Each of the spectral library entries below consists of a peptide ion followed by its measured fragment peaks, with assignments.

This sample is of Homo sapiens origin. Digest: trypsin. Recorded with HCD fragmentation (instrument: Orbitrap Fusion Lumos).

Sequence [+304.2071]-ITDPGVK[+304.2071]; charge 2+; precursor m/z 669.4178
BEGIN PEAKS
136.08; 2
158.27; 1
178.17; 2
178.40; 2
178.40; 18
178.41; 55
199.79; 2
230.17; 17
233.18; 6
254.15; 1 internal PGV
304.23; 1
305.21; 16 tag ion
388.29; 3
390.30; 13 a1
418.30; 31 b1
451.32; 26 y1
475.30; 2
519.35; 5 b2
543.33; 3
544.33; 5
547.34; 5
548.34; 5
549.35; 7
550.35; 7
550.39; 3 y2
562.39; 2
564.41; 2
607.41; 4 y3
616.36; 3 b3-H2O
634.37; 65 b3
660.88; 2
660.91; 4
678.45; 2
686.45; 2 y4-H2O
704.39; 1
704.46; 84 y4
705.47; 100
775.43; 2
788.45; 4 b5
789.45; 5
819.49; 2 y5
820.49; 7
859.52; 2 a6
860.52; 4
887.52; 6 b6
888.52; 14
906.53; 2
920.54; 5 y6
921.54; 17
929.62; 2
1033.62; 1
1034.62; 7
1106.66; 3
1109.67; 6
1159.69; 2
1160.67; 2
1165.70; 3
1166.69; 3
1176.70; 7
1177.70; 31
1178.69; 35
1181.70; 20
1182.71; 25
1183.71; 37
END PEAKS
Confidence: 99%